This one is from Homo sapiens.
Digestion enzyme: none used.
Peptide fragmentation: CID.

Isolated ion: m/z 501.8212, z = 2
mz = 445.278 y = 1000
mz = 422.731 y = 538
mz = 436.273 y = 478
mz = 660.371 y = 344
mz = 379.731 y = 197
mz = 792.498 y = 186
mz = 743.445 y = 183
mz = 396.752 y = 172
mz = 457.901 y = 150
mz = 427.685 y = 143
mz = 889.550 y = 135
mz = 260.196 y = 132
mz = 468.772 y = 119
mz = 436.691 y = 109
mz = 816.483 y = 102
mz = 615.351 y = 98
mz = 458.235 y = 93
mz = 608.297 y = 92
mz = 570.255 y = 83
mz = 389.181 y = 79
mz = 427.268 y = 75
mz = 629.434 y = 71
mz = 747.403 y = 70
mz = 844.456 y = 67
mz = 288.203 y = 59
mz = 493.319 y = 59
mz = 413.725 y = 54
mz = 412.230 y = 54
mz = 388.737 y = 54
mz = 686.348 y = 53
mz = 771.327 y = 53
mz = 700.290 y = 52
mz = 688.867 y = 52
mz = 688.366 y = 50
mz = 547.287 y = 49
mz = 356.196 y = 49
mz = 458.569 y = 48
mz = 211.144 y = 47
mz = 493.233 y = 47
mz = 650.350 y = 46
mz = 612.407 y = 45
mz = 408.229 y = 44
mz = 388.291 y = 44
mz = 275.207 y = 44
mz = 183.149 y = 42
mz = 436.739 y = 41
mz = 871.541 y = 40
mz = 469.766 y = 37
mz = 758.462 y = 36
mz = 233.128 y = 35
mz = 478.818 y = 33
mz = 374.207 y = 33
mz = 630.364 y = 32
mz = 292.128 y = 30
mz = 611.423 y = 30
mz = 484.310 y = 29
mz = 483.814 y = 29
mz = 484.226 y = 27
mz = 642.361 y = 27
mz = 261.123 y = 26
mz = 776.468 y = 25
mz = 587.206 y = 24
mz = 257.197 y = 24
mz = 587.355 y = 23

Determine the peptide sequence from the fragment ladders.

The precursor ion at m/z 501.8212 carries charge 2+, so its neutral mass is 1001.628 Da.

Reading from the C-terminal end, the y series starts at water plus a proton (19.018):
y2 260.196: +241.178 = a gap that may be K + L/I (this step gives no order)
y3 388.291: +128.095 = K
y5 629.434: +241.143 = a gap that may be L/I + Q (this step gives no order)
y6 792.498: +163.064 = Y
y7 889.550: +97.052 = P
From the end of the y ladder to the whole peptide (MH+): 113.09 = L/I

For the b series, read from the N-terminus and start from a proton (1.007):
b2 211.144: +210.137 = a gap that may be L/I + P (this step gives no order)
b3 374.207: +163.063 = Y
b5 615.351: +241.144 = a gap that may be L/I + Q (this step gives no order)
b6 743.445: +128.094 = K
b7 871.541: +128.096 = K
From the last b ion to the whole peptide (MH+, less water): 113.08 = L/I

Result: LPY[241.144]KKL, incomplete where a mass is shown. Any L could be I.

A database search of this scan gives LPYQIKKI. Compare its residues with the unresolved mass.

QI weighs 241.143, for the gap of 241.144.
Whole peptide: calculated 1001.627 Da, measured 1001.628.

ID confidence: near certain
Fragment ions:
- 183.149: a2
- 211.144: b2
- 233.128: internal PY-CO
- 257.197: internal KK
- 260.196: y2
- 261.123: internal PY
- 292.128: internal YQ
- 356.196: b3-H2O
- 374.207: b3
- 388.291: y3
- 389.181: internal PYQ
- 396.752: y6^2
- 427.268: b7-H2O^2
- 436.273: b7^2
- 445.278: y7^2
- 587.355: a5
- 612.407: y5-NH3
- 615.351: b5
- 629.434: y5
- 630.364: internal PYQIK
- 743.445: b6
- 792.498: y6
- 871.541: b7
- 889.550: y7